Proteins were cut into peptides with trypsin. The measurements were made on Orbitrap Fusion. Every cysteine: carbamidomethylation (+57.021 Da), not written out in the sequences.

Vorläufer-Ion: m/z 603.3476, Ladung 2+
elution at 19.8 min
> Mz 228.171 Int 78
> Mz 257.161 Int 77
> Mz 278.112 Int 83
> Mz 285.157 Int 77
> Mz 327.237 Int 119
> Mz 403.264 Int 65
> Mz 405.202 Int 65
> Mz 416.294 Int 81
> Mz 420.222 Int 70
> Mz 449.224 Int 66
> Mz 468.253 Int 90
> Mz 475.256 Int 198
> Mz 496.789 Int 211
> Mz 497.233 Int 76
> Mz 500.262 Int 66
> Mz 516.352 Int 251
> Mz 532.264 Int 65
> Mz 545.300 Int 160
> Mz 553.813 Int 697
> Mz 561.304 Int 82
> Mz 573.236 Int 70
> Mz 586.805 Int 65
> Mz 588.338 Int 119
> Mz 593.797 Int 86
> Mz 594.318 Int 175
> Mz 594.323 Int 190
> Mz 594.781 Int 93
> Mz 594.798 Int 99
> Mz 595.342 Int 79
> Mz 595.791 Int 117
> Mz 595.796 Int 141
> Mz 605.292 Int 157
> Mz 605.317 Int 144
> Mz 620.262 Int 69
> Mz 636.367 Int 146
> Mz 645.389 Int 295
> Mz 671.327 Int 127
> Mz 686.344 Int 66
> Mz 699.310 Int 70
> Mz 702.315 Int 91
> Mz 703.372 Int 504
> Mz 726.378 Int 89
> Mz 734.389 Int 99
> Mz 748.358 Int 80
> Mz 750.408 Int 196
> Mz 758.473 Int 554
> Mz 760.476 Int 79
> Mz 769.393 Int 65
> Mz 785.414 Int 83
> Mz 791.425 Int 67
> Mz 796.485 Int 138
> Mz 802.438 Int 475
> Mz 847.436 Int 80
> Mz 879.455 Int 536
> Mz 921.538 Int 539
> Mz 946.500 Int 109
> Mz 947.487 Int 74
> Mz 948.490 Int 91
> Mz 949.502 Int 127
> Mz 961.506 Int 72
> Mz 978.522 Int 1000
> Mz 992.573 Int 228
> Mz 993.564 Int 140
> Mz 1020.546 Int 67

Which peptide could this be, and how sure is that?
* VKVENYNVLK (confident)

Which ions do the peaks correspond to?
228.171  b_2
327.237  b_3
545.300  y_9-NH3²⁺
553.813  y_9²⁺
636.367  y_5
750.408  y_6
847.436  b_7
879.455  y_7
946.500  b_8
961.506  y_8-NH3
978.522  y_8

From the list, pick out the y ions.
y5, y6, y7, y8 and y9.